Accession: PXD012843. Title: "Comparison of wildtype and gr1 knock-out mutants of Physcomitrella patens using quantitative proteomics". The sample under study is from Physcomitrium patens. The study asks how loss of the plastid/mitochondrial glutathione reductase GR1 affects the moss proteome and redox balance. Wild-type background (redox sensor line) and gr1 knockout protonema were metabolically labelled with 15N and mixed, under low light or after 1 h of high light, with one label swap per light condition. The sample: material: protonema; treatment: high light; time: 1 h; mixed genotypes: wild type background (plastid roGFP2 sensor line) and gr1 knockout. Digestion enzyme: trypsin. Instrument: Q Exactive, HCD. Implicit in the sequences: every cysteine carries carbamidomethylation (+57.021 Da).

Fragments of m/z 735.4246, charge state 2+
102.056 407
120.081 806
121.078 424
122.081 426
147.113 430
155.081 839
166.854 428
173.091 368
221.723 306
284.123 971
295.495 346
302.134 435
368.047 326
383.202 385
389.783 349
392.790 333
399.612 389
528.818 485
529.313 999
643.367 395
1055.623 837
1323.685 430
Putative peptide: ATELGLEVKPWVK (confidence 90%)
PTMs: none
Monoisotopic mass: 1468.8290 Da
Mass error: +3.9 ppm
Intensity explained: 48%
Cleavages seen: 5 of 12
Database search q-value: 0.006
Precursor neutral mass: 1468.835 Da
Residues whose order the peaks leave open: A1-T2, G5-K9, P10-V12
Annotation:
529.313 → y4
284.123 → b3-H2O
155.081 → b2-H2O
1055.623 → y9
302.134 → b3
147.113 → y1
102.056 → imm E
173.091 → b2